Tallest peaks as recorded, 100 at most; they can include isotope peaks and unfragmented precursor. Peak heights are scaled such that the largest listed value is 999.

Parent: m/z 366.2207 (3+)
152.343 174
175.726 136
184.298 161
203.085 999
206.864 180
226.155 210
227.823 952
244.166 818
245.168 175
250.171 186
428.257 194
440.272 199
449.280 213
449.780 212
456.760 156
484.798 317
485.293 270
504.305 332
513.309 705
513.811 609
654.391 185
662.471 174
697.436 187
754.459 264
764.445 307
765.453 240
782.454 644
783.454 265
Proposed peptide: AGATVRLPSPK (possible); alternatively AGATVRIPSPK (possible)
I/L variants: identical fragment masses.
Precursor neutral mass: 1095.640 Da
Interpreted peaks under the best match: 226.155 (y2-H2O) | 244.166 (y2) | 245.168 (y2 isotope) | 440.272 (y8-H2O(2+)) | 449.280 (y8(2+)) | 449.780 (y8(2+) isotope) | 484.798 (y9(2+)) | 504.305 (y10-H2O(2+)) | 513.309 (y10(2+)) | 513.811 (y10(2+) isotope) | 697.436 (y6)

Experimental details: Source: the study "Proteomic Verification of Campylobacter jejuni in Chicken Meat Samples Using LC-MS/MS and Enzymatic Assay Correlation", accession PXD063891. Colonies lysed in urea or SDS loading buffer with heat, short SDS-PAGE stacking into one band, in-gel trypsin digestion, desalting; nanoLC C18 20-min gradient, Orbitrap Exploris 240 positive mode DDA. The sample: material: bacterial colonies isolated from retail chicken meat; medium: selective agar, microaerobic, 37 °C; extract: whole-cell lysate, in-gel trypsin digest. Protease for the digest: trypsin. Source instrument: Orbitrap Exploris 240.